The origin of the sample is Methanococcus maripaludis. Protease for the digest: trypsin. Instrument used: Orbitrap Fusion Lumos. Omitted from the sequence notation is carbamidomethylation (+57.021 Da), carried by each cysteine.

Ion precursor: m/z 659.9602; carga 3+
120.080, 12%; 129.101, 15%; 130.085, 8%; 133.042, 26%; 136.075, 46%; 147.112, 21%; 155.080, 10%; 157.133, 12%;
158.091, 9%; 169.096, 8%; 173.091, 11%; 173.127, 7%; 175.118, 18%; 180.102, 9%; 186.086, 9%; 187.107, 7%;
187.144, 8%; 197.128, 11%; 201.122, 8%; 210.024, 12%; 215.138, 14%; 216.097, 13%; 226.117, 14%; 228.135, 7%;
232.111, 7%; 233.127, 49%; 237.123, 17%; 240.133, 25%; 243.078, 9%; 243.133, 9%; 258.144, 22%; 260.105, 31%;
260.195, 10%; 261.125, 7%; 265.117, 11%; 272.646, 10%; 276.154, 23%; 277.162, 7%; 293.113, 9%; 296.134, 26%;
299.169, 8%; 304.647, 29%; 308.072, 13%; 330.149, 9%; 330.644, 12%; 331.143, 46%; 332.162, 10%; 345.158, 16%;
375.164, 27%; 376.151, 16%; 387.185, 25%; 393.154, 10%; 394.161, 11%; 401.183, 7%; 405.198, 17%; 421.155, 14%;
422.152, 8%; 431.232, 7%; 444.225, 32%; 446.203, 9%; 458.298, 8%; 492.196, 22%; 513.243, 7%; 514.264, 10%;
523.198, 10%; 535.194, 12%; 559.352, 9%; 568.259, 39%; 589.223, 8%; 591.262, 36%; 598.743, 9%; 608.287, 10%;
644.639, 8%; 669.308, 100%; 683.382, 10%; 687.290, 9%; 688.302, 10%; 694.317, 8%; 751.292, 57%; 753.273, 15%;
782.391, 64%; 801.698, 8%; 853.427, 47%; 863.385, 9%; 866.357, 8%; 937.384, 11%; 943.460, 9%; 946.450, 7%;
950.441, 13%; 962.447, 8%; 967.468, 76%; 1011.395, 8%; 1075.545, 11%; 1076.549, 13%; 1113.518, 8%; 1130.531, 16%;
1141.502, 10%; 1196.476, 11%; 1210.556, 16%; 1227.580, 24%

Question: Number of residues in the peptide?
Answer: 16 residues.

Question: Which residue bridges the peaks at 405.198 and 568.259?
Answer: Measured gap 163.061 versus residue mass 163.063: a match to tyrosine (Y).

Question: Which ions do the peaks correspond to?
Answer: 147.112 y(1) +K; 276.154 y(2) +E; 405.198 y(3) +E; 568.259 y(4) +Y; 669.308 y(5) +T; 782.391 y(6) +I; 853.427 y(7) +A; 967.468 y(8) +N; 1130.531 y(9) +Y; 1227.580 y(10) +P; 694.317 y(11)(2+) +C; 260.105 b(2) +VC; 331.143 b(3) +A; 444.225 b(4) +L; 591.262 b(5) +M[Oxidation]; 751.292 b(6) +C; 1011.395 b(8) +PY; 1196.476 b(10) +NA; 129.101 y(1)-H2O; 130.085 y(1)-NH3; 258.144 y(2)-H2O; 387.185 y(3)-H2O; 950.441 y(8)-NH3; 1113.518 y(9)-NH3; 1210.556 y(10)-NH3; 687.290 b(6)-CH4SO; 232.111 a(2); 158.091 internal NA-CO; 186.086 internal NA; 187.144 internal IT-CO; 197.128 internal IT-H2O; 215.138 internal IT; 237.123 internal TY-CO; 261.125 internal LM[Oxidation]; 265.117 internal TY; 293.113 internal YE; 299.169 internal NAI; 308.072 internal M[Oxidation]C; 332.162 internal ALM[Oxidation]; 345.158 internal CAL; 375.164 internal PYN; 376.151 internal TYE-H2O; 394.161 internal TYE; 421.155 internal LM[Oxidation]C; 422.152 internal YEE; 446.203 internal PYNA; 492.196 internal CALM[Oxidation]; 523.198 internal TYEE; 535.194 internal CPYN; 133.042 C(cam) immonium; 136.075 Y immonium

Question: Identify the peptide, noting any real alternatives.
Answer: VCALM[Oxidation]CPYNAITYEEK
ID confidence: high, 99%